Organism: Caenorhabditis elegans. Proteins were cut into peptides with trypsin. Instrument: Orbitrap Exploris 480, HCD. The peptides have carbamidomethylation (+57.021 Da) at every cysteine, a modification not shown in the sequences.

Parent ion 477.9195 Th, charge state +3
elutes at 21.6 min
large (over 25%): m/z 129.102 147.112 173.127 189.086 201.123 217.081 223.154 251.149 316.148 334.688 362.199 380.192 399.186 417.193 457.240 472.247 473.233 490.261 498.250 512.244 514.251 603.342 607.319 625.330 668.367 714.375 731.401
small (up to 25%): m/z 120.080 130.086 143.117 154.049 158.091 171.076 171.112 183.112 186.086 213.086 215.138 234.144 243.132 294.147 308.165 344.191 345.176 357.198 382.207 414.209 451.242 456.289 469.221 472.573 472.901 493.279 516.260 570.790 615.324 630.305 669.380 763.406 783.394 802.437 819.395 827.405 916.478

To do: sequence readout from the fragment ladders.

The precursor at m/z 477.9195, charge 3+, has a neutral mass of 1430.737 Da.

Starting from water plus a proton (19.018), the y series reads from the C-terminus:
y1 147.112: +128.094 = K
y2 234.144: +87.032 = S
y3 362.199: +128.055 = Q
y4 490.261: +128.062 = Q
y5 603.342: +113.081 = L/I
y6 731.401: +128.059 = Q
y7 802.437: +71.036 = A
y8 916.478: +114.041 = N
Subtracting the last y ion from MH+: 515.27 = a stretch that the mass alone does not identify

b series, read from the N-terminus, starting from a proton (1.007):
b2 217.081: +216.074 = a mass that would fit D + T, or E + S
b3 316.148: +99.067 = V
b4 417.193: +101.045 = T
b5 516.260: +99.067 = V
b6 630.305: +114.045 = N

Combined: [216.074 Da]VTVNAQLQQSK. These steps give only the mass of each gap. L stands for leucine or isoleucine, which have the same mass.

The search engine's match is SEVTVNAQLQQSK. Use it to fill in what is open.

- SE: calculated 216.075, observed 216.074
Its calculated mass is 1430.737 Da, and the precursor gives 1430.737.

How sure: near certain, 99%
Ion assignments: y1 147.112, y2 234.144, y3 362.199, y4 490.261, y5 603.342, y6 731.401, y7 802.437, y8 916.478, b2 217.081, b3 316.148, b4 417.193, b5 516.260, b6 630.305, y1-H2O 129.102, y1-NH3 130.086, y3-H2O 344.191, y3-NH3 345.176, y4-H2O 472.247, y4-NH3 473.233, y6-NH3 714.375, y6-H2O(2+) 357.198, b4-H2O 399.186, b5-H2O 498.250, a2 189.086, internal NA-CO 158.091, internal VT-CO 173.127, internal VT-H2O 183.112, internal NA 186.086, internal VT 201.123, internal LQQS 457.240